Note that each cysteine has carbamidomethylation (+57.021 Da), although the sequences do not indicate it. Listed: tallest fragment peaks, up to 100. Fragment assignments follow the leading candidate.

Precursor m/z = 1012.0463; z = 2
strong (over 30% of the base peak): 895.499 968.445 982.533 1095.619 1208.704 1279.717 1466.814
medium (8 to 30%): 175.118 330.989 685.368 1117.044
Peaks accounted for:
175.12	y1 +R
685.37	y7
895.50	y9 +PL
982.53	y10 +S
1095.62	y11 +L
1208.70	y12 +L
First choice: SVEELWALLSPLPGGALDR (fairly confident, 90%)
Modified residues: none; Error: -0.3 ppm; Bonds covered: 6 of 18; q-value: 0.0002; From protein: Phospholipid-transporting ATPase ABCA7 (ABCA7, Q8IZY2); Neutral mass: 2022.078 Da

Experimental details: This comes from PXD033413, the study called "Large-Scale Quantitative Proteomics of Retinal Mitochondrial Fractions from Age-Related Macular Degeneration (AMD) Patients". The analysed material came from Homo sapiens. Experimental condition: material: retinal pigment epithelium, organelle-enriched fraction; clinical group: early AMD (Minnesota Grading System stage 2). Protease used: trypsin. Mass spectrometer used: Orbitrap Fusion Lumos.